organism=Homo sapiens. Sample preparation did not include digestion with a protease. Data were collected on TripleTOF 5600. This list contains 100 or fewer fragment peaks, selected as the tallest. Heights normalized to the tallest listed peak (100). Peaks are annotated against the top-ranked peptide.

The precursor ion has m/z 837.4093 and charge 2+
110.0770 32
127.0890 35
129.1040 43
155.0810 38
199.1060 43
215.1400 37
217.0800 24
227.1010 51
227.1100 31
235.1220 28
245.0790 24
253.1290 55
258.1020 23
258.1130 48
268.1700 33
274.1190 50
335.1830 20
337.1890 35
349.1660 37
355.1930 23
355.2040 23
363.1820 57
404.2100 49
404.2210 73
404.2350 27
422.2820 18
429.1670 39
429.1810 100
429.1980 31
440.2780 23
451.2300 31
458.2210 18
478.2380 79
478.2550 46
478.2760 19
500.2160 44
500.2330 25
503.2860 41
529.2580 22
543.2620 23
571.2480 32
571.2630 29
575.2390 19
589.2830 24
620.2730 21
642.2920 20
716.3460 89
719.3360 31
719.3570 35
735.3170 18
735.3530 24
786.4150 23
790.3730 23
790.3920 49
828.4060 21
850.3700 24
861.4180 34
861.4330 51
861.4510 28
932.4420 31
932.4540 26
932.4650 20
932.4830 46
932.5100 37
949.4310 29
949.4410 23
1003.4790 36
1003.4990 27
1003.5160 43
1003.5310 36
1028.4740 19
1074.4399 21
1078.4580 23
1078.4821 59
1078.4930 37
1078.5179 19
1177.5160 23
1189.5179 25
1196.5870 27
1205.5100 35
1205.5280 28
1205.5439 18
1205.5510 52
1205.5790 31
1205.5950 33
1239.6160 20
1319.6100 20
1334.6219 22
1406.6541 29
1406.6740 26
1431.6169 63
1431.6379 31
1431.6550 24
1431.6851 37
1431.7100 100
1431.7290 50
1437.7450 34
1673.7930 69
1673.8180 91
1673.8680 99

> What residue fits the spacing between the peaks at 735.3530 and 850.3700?
The separation is 115.0170, consistent with aspartate (D) at residue mass 115.0269.

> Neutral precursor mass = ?
Result 1672.804 Da; calc: (m/z − 1.00728) × 2.

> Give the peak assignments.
[(1673.8180, "prec+"), (478.2380, "y4+"), (1078.4821, "y9+"), (253.1290, "y2+"), (155.0810, "b2+"), (127.0890, "a2+"), (337.1890, "b4-H2O+"), (268.1700, "b3+"), (1406.6541, "y12+"), (1196.5870, "b11+"), (1189.5179, "y10-NH3+"), (735.3530, "y6+"), (589.2830, "y5-NH3+"), (850.3700, "y7+"), (949.4410, "y8+"), (355.1930, "b4+"), (828.4060, "prec-H2O++"), (1319.6100, "y11+")]

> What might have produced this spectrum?
1) GPLSLQEVDEQPQHP, 99%

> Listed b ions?
b2, b3, b4 and b11.